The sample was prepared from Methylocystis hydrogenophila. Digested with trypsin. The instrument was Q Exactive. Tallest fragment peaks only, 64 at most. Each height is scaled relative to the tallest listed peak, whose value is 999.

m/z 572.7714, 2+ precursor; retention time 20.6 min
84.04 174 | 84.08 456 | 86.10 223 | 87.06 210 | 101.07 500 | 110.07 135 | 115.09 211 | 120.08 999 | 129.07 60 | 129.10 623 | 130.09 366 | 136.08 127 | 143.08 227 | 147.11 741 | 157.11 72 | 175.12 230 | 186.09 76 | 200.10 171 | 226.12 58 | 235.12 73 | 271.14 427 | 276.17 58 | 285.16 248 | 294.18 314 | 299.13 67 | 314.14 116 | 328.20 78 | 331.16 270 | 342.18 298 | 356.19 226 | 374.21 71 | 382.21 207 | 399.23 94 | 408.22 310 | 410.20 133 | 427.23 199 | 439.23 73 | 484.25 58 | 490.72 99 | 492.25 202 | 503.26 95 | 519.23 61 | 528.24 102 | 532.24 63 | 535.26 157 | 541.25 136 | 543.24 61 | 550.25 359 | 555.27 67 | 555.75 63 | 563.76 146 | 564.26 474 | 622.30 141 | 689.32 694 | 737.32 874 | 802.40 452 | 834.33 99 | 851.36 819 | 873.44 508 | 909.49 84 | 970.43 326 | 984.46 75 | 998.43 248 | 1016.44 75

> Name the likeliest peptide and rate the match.
RGASYSDNFK
Assignment confidence: 0.99

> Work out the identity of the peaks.
imm(K-NH3) at 84.08 | imm(N) at 87.06 | internal-GA-CO at 101.07 | imm(F) at 120.08 | internal-GA at 129.07 | y1-H2O at 129.10 | y1-NH3 at 130.09 | imm(Y) at 136.08 | y1 at 147.11 | y2-H2O at 276.17 | y2 at 294.18 | y3 at 408.22 | b5 at 535.26 | precursor-H2O^2+ at 563.76 | precursor-NH3^2+ at 564.26 | b6 at 622.30 | b7 at 737.32 | b8-NH3 at 834.33 | b8 at 851.36 | y9-H2O at 970.43 | b9 at 998.43
Looks chimeric with: AAQAIDAEQAR (2+, m/z 572.29): b2 at 143.08 | y1 at 175.12 | b3 at 271.14 | b4 at 342.18 | y3 at 374.21 | y4 at 503.26 | y6 at 689.32 | y7 at 802.40 | y8 at 873.44